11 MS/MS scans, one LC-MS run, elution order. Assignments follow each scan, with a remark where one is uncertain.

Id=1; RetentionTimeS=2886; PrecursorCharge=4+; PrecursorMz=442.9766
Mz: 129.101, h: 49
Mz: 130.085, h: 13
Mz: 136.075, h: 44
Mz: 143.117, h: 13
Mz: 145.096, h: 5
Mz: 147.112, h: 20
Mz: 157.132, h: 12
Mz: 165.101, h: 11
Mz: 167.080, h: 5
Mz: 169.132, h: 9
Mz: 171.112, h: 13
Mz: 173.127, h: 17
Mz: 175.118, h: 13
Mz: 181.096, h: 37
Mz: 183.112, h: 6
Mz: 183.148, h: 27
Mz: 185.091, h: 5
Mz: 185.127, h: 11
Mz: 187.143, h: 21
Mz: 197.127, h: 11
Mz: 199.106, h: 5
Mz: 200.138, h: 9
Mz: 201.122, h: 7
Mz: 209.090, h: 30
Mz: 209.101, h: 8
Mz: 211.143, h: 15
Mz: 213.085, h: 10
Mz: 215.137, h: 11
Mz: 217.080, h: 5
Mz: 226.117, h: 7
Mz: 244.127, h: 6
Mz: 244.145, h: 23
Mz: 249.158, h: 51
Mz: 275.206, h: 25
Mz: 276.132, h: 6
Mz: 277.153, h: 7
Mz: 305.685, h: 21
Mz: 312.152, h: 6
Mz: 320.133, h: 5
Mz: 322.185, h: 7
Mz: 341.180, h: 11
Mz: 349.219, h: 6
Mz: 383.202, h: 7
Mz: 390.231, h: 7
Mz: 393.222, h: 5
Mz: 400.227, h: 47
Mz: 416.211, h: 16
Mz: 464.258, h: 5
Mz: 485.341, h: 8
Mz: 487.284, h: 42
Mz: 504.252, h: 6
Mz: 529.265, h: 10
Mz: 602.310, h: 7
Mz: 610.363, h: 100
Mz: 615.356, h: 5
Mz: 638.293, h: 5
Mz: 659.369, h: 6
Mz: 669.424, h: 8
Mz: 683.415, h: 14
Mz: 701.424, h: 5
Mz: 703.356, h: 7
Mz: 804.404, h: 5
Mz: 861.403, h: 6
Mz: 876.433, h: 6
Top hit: EPFQAHLAATTDPDKK
Assignment confidence: 90%
Organism: Sparus aurata
Measured neutral mass: 1767.877 Da
Residues the ladder does not order: E1-A9
Ions assigned:
129.101  y1-H2O
130.085  y1-NH3
147.112  y1
199.106  a2
209.090  b2-H2O
244.145  y4++
275.206  y2
390.231  y3
487.284  y4
602.310  y5
703.356  y6
804.404  y7
876.433  b8-H2O

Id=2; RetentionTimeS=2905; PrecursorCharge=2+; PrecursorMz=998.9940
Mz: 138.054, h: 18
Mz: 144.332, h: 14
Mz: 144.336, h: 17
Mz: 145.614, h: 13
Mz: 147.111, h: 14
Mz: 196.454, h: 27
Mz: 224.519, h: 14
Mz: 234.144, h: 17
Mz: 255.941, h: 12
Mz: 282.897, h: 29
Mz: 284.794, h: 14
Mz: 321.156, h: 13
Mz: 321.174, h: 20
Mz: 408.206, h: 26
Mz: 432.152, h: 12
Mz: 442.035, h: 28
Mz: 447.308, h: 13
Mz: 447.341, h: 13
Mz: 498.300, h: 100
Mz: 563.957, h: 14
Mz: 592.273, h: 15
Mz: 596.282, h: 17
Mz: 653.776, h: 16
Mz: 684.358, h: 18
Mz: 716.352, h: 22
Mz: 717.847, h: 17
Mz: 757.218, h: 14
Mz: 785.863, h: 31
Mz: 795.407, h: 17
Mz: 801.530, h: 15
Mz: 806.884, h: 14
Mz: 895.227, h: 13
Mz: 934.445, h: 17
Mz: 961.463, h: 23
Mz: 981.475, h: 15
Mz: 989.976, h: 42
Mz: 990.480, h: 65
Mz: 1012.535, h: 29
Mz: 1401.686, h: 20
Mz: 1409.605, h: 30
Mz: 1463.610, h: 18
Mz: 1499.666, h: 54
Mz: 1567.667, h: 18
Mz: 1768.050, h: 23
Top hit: RLLDGEGSLASGTGSSTSSSK
Assignment confidence: 90%
Organism: Sparus aurata
Measured neutral mass: 1995.973 Da
Residues the ladder does not order: R1-D4, G5-E6, G7-A10, S11-S15, S16-T17
Ions assigned:
147.111  y1
234.144  y2
321.174  y3
408.206  y4
498.300  b4
596.282  y6
684.358  b6
989.976  precursor-H2O++
990.480  precursor-NH3++
1012.535  b10
1401.686  b15
1499.666  y17

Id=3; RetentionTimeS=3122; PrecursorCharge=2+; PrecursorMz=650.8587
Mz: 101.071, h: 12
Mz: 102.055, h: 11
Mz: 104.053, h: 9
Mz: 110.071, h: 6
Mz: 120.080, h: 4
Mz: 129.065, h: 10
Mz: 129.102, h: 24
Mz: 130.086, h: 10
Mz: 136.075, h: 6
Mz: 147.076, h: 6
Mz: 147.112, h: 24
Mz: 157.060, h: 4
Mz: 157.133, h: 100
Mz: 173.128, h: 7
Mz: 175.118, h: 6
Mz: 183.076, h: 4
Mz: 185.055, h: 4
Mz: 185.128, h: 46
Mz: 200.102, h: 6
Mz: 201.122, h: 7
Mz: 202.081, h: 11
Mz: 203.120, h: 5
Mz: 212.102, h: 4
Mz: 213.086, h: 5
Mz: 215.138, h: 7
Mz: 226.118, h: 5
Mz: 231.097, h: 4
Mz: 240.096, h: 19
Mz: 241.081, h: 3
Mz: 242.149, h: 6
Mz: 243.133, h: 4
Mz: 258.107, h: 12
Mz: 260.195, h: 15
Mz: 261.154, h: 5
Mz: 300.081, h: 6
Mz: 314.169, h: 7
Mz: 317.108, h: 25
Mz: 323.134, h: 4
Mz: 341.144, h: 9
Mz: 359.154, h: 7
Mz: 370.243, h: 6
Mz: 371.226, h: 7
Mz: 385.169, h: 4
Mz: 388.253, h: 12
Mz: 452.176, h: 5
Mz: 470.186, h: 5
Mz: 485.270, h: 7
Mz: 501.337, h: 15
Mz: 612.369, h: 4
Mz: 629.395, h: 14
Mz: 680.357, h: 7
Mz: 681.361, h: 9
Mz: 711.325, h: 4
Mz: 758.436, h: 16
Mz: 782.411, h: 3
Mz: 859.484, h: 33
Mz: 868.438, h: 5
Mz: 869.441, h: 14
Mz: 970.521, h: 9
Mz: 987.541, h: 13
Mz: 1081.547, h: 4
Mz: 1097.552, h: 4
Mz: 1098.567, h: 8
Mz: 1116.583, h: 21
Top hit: AIEQTEQLQLK
Assignment confidence: 99%
Organism: Sparus aurata
Measured neutral mass: 1299.703 Da
Residues the ladder does not order: A1-I2
Ions assigned:
101.071  imm. Q
102.055  imm. E
129.102  y1-H2O
130.086  y1-NH3
147.112  y1
157.133  a2
185.128  b2
213.086  internal TE-H2O
215.138  internal IE-CO
231.097  internal TE
240.096  internal EQ-H2O
242.149  internal QL
243.133  internal IE
258.107  internal EQ
260.195  y2
314.169  b3
341.144  internal EQT-H2O
359.154  internal EQT
370.243  y3-H2O
371.226  y3-NH3
388.253  y3
485.270  y8-H2O++
501.337  y4
612.369  y5-NH3
629.395  y5
758.436  y6
859.484  y7
970.521  y8-NH3
987.541  y8
1098.567  y9-H2O
1116.583  y9

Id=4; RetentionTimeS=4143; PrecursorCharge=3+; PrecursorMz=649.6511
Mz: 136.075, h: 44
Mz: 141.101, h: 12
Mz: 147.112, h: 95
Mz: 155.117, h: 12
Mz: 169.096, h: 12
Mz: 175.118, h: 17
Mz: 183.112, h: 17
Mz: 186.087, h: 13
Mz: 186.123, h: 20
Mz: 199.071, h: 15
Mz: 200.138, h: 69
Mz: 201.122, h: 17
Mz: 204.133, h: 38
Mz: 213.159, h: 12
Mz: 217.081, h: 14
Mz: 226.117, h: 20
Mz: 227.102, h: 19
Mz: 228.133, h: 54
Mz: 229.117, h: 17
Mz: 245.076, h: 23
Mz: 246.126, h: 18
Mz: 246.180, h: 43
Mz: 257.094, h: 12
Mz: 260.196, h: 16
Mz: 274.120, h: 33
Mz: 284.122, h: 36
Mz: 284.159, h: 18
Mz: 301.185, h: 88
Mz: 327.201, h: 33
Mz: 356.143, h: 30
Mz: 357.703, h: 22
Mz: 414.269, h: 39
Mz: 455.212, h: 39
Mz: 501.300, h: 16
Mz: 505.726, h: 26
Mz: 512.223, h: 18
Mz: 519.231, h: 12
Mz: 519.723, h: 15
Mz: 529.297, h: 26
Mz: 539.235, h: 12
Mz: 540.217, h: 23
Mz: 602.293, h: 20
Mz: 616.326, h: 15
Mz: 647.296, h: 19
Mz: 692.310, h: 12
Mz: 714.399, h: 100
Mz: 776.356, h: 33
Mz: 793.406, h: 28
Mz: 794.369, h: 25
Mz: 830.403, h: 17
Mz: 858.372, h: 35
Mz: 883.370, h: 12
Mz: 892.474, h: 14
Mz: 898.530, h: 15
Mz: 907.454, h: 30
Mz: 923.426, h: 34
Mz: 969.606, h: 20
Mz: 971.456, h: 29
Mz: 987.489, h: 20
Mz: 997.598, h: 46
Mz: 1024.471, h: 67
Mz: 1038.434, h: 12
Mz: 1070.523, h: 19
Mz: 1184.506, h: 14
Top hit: QGAYHPYTHVYTPADVK
Assignment confidence: 90%
Organism: Sparus aurata
Measured neutral mass: 1945.931 Da
Residues the ladder does not order: Q1-G2, A3-H9, Y11-T12, P13-D15
Ions assigned:
136.075  imm. Y
147.112  y1
186.087  b2
246.180  y2
519.231  b9-H2O++
519.723  b9-NH3++
529.297  y5
539.235  b5-H2O
540.217  b5-NH3
793.406  y7
892.474  y8
1038.434  b9-NH3

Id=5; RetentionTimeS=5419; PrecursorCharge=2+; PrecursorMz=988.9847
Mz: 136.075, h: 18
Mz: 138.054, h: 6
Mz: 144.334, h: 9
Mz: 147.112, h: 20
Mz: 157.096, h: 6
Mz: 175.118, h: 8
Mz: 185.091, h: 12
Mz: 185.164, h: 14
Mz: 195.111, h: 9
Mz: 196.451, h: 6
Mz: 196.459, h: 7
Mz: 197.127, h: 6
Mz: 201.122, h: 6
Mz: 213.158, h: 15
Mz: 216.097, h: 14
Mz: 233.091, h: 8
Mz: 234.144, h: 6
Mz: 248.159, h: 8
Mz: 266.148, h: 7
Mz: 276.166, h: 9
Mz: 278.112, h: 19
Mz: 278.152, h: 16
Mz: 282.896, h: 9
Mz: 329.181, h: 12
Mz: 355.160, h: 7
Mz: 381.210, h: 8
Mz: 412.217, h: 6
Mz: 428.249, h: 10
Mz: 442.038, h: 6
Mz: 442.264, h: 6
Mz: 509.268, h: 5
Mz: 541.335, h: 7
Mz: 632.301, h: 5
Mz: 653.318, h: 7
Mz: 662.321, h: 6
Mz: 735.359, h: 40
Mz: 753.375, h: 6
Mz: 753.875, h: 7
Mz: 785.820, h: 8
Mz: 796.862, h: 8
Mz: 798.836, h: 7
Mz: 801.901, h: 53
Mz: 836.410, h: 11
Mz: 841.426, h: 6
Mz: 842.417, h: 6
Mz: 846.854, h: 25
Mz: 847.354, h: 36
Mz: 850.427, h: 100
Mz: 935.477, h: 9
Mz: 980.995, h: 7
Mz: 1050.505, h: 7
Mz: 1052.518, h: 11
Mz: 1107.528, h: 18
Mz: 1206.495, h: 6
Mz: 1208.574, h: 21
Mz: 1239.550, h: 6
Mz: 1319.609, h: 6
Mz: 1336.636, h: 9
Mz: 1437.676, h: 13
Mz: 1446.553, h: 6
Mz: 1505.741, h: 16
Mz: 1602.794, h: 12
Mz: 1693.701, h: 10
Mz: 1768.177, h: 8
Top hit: YNPPPNELSTESGLTVMK
Assignment confidence: 90%
Organism: Sparus aurata
Measured neutral mass: 1975.955 Da
Residues the ladder does not order: Y1-N2, P5-L8, S9-V16
Ions assigned:
136.075  imm. Y
147.112  y1
278.112  b2
278.152  y2
753.375  y14++
753.875  y14++ 13C
801.901  y15++
841.426  y16-H2O++
850.427  y16++
1052.518  y10
1505.741  y14
1602.794  y15

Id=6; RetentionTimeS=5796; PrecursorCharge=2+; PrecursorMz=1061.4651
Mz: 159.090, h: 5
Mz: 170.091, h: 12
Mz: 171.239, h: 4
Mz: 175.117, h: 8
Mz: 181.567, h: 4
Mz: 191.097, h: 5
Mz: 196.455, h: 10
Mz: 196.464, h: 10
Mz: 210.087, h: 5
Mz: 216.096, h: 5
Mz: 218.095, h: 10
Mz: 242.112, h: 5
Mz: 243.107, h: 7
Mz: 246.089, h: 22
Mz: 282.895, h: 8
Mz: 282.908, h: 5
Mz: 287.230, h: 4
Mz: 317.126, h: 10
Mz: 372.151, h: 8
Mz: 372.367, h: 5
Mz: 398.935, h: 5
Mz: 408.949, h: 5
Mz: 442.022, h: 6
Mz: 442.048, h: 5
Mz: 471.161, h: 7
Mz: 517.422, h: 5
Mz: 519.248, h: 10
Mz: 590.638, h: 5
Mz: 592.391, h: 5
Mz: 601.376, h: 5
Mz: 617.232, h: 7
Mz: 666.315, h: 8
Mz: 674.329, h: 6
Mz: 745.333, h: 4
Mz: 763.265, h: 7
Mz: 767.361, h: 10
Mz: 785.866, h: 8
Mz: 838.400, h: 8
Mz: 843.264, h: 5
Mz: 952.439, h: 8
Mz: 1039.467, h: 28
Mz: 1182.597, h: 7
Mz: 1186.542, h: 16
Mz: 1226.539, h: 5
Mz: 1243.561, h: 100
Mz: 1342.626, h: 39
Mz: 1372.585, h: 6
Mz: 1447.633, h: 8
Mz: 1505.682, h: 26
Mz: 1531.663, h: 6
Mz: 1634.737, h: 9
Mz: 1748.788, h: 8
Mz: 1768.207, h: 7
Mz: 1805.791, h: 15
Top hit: NMAGNEYVGFSNATFQSER
Assignment confidence: 99%
Organism: Sparus aurata
Measured neutral mass: 2120.916 Da
Residues the ladder does not order: N1-M2, Q16-E18
Ions assigned:
175.117  y1
216.096  internal QS
218.095  a2
243.107  internal AGN
246.089  b2
317.126  b3
372.151  internal AGNE
471.161  b5-NH3
519.248  y4
617.232  b6
666.315  y5
763.265  b7-NH3
767.361  y6
838.400  y7
952.439  y8
1039.467  y9
1186.542  y10
1226.539  y11-NH3
1243.561  y11
1342.626  y12
1505.682  y13
1634.737  y14
1748.788  y15
1805.791  y16

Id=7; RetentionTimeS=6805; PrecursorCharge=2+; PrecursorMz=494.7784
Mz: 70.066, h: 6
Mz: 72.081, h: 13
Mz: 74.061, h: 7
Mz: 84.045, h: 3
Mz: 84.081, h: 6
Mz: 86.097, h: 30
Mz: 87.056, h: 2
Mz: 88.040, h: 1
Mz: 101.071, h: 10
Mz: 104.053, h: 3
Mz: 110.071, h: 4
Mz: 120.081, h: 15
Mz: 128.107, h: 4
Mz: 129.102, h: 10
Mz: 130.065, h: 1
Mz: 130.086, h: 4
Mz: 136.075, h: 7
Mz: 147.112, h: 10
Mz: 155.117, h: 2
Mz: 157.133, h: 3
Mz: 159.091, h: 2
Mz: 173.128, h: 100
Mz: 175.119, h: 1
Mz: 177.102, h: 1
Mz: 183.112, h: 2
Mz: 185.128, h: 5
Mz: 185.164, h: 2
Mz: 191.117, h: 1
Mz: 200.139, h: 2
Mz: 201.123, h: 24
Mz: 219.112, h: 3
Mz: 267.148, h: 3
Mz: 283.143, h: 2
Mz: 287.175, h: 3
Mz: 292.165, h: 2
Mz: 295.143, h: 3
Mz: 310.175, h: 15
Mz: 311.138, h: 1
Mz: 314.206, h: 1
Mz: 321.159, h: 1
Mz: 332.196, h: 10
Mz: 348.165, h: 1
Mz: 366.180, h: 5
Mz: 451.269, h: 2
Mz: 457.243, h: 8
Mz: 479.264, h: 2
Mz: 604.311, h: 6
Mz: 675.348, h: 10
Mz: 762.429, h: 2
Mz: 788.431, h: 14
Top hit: ISHYIVEK
Assignment confidence: 30%
Lower-ranked matches: none of these (70%)
Measured neutral mass: 987.542 Da
Ions assigned:
72.081  imm. V
84.045  imm. E-H2O
84.081  imm. K-NH3
86.097  imm. L/I
110.071  imm. H
129.102  y1-H2O
130.086  y1-NH3
136.075  imm. Y
147.112  y1
173.128  a2
183.112  b2-H2O
201.123  b2
788.431  y6

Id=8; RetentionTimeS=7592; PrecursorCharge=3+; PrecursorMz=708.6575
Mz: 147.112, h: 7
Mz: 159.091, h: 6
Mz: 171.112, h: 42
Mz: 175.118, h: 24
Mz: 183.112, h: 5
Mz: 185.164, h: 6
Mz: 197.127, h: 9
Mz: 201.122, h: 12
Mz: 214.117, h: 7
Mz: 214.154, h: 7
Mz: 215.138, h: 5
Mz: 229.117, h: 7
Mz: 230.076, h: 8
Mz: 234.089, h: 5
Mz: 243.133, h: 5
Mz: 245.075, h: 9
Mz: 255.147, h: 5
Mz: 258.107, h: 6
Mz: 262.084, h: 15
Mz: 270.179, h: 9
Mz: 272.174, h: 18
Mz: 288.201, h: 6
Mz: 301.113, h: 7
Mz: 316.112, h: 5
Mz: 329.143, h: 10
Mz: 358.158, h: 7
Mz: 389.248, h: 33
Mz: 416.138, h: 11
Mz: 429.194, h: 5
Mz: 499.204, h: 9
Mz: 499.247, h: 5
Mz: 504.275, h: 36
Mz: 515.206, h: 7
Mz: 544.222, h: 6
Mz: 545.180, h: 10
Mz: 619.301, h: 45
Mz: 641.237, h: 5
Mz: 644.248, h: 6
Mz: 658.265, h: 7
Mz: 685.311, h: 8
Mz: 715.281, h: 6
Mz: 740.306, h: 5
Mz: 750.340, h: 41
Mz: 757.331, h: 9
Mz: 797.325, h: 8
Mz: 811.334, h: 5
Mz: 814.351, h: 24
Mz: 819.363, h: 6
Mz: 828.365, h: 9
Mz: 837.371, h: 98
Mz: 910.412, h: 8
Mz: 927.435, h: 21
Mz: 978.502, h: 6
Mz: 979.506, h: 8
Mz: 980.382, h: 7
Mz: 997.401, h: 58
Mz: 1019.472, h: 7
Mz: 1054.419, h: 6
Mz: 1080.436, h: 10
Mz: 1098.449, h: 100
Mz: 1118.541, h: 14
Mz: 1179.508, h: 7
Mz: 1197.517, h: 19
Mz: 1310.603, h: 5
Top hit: AVVNDADELVTC[Carbamidomethyl]SMDDTLR
Assignment confidence: 99%
Organism: Sparus aurata
Measured neutral mass: 2122.951 Da
Residues the ladder does not order: A1-V2, N4-D5, A6-D7
Ions assigned:
171.112  b2
175.118  y1
183.112  internal VT-H2O
197.127  internal TL-H2O
201.122  internal VT
214.117  internal VN
215.138  internal TL
230.076  internal ND
234.089  internal TC[Carbamidomethyl]-CO
243.133  internal EL
245.075  internal DE
262.084  internal TC[Carbamidomethyl]
270.179  b3
288.201  y2
301.113  internal NDA
316.112  internal ADE
329.143  internal VND
358.158  internal DEL
389.248  y3
416.138  internal NDAD
429.194  internal ADEL
499.204  y8++
499.247  b5
504.275  y4
619.301  y5
685.311  b7
750.340  y6
797.325  b8-NH3
814.351  b8
819.363  y7-H2O
837.371  y7
910.412  b9-NH3
927.435  b9
980.382  y8-NH3
997.401  y8
1080.436  y9-H2O
1098.449  y9
1179.508  y10-H2O
1197.517  y10
1310.603  y11

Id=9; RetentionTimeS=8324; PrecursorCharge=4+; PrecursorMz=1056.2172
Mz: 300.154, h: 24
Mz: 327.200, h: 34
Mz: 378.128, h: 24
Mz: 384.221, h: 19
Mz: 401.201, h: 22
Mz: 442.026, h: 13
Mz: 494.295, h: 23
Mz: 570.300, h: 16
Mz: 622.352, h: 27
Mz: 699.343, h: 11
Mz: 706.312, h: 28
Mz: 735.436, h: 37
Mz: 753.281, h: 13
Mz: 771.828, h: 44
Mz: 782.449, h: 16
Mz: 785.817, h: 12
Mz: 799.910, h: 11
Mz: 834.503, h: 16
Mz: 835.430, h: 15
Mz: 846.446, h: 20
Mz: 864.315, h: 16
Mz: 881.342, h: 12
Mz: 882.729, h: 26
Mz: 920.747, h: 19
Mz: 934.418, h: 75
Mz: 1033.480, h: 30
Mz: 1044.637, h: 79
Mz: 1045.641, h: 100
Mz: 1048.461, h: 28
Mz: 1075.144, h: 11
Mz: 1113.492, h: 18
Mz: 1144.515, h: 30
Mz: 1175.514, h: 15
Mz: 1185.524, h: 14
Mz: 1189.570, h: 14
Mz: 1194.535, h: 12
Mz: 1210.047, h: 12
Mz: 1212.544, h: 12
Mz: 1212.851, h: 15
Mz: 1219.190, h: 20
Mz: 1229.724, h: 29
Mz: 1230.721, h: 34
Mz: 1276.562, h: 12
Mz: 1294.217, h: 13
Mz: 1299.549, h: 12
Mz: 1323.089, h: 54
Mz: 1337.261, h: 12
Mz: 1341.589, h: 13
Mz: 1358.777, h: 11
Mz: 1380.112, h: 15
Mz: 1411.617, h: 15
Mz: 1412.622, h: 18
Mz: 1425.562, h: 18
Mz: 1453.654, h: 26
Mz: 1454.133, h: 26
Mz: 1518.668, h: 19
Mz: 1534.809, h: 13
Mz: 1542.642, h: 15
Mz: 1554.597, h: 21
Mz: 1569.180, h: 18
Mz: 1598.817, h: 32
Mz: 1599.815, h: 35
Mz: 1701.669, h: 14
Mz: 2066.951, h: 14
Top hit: NVLGWEDANSTEFNPESEHPVVIDMPEHNPGQMGGTMR
Assignment confidence: 90%
Organism: Sparus aurata
Measured neutral mass: 4220.840 Da
Residues the ladder does not order: N1-L3, D7-N9, S10-E12, P15-E16, S17-H19, P20-D24, P26-E27, P30-R38
Ions assigned:
327.200  b3
384.221  b4
570.300  b5
699.343  b6
706.312  y13++
771.828  y14++
934.418  y9
1033.480  y19++
1048.461  y10
1075.144  y29+++
1185.524  y11
1210.047  y22++
1299.549  b12-NH3
1323.089  y24++
1380.112  y25++
1411.617  y13
1412.622  y13 13C
1453.654  y26++
1542.642  y14
Probable co-eluting peptide: FDDFNNQGQPLVIQFTVK (2+, m/z 1055.54): b3 378.128, y4 494.295, y5 622.352, y6 735.436, b6 753.281, y7 834.503, b7 881.342, y9 1044.637, y11 1229.724

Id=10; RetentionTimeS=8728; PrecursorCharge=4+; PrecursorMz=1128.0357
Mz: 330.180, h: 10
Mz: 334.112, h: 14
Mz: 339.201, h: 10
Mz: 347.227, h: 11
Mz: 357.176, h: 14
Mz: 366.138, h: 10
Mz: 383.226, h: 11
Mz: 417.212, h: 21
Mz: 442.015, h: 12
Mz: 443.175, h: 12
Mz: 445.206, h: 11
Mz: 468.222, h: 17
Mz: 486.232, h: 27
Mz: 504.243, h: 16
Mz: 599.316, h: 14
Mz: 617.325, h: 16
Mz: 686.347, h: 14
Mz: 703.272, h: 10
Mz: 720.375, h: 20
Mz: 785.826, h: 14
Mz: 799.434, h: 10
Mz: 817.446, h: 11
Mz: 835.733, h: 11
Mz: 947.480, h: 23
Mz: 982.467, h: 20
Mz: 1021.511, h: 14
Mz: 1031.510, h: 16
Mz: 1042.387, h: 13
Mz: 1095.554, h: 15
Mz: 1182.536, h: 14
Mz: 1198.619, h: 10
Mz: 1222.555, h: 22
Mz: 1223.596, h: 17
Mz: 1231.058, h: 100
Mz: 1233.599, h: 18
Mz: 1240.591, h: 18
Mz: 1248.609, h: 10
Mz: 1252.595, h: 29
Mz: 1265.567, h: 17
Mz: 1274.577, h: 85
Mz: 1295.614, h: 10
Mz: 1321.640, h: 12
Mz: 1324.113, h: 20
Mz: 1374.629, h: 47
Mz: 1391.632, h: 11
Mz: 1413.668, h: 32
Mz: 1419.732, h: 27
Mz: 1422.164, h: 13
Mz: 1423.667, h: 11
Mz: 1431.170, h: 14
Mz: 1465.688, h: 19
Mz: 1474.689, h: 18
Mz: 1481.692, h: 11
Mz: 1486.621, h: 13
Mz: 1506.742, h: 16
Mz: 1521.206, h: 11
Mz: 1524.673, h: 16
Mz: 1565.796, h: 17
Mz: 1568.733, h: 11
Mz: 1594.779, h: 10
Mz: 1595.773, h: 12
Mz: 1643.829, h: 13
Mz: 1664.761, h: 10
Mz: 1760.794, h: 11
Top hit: IEVEAALAHPYLEQYYDPTDEPVAEAPFKFDMELDDLPK
Assignment confidence: 60%
Lower-ranked matches: none of these (40%)
Measured neutral mass: 4508.114 Da
Ions assigned:
982.467  y25+++
1031.510  y18++
1222.555  y10
1252.595  y22++
1391.632  y24++
1413.668  b25-H2O++
1594.779  y13
1595.773  y13 13C

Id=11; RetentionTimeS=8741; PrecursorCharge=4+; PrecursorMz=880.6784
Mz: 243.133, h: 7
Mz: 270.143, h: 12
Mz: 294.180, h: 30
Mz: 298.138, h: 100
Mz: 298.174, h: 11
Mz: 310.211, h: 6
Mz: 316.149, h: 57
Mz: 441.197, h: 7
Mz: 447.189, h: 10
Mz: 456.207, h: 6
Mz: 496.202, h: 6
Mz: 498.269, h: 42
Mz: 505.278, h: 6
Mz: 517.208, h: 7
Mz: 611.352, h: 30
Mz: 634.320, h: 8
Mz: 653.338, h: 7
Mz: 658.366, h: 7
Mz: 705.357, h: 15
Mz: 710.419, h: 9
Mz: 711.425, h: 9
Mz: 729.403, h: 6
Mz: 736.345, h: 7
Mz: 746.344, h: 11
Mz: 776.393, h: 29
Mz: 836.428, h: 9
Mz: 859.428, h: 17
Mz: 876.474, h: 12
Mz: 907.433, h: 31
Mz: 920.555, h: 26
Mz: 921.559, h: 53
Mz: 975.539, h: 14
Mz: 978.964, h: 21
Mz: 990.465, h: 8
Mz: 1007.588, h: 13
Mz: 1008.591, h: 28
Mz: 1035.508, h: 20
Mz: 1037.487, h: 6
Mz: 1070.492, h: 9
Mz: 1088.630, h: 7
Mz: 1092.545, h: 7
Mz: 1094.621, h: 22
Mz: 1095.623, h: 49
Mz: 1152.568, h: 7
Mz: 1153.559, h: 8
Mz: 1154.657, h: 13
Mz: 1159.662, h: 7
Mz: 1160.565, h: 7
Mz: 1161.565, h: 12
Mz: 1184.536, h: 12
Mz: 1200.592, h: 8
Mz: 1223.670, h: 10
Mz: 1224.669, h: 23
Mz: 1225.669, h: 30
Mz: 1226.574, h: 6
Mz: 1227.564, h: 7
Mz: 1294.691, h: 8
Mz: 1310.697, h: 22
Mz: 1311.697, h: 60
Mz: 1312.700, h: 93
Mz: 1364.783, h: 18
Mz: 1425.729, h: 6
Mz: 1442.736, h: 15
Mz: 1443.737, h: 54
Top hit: TSGLDYVAVMPPHIADDLPLTENYMAAENMLK
Assignment confidence: 90%
Organism: Sparus aurata
Measured neutral mass: 3518.684 Da
Residues the ladder does not order: T1-V7, A8-M10, P11-E22, N29-K32
Ions assigned:
456.207  b5-H2O
505.278  y4
634.320  y5
705.357  y6
736.345  b7
776.393  y7
907.433  y8
1037.487  b10
1070.492  y9
1184.536  y10

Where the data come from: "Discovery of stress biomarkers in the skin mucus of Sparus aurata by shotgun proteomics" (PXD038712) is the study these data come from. The material is from Sparus aurata. Sample details: material: skin mucus; treatment: hypoxia. Digestion protease: trypsin. Acquisition was done on Q Exactive.